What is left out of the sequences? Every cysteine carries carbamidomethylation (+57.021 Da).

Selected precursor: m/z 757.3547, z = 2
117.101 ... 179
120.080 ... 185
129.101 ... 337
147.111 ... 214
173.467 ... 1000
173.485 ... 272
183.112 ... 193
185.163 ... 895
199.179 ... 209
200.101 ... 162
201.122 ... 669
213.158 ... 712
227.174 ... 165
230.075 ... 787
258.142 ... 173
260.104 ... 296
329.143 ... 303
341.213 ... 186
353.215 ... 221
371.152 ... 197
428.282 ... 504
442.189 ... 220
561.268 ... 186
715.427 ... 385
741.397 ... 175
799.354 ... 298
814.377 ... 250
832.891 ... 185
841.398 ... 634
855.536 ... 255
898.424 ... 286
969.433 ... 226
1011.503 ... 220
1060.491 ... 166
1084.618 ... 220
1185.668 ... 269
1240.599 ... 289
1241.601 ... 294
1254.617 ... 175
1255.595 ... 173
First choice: VCNEIVDTCLYK, 0.90
Explained intensity: 13%; Cleavages seen: 5 of 11; Measured neutral mass: 1512.695 Da; Residues whose order the peaks leave open: V1-C2, N3-E4, D7-Y11
Assigned peaks: y1-H2O at 129.101, y1 at 147.111, b2 at 260.104, y6 at 799.354, y7 at 898.424, y8 at 1011.503

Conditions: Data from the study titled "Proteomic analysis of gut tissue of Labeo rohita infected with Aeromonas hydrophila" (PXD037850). The material is from Labeo rohita. Sample details: material: intestine tissue; treatment: vehicle (PBS injection); time: 48 hours post infection. The digestion used trypsin. Setup: Orbitrap Fusion, HCD.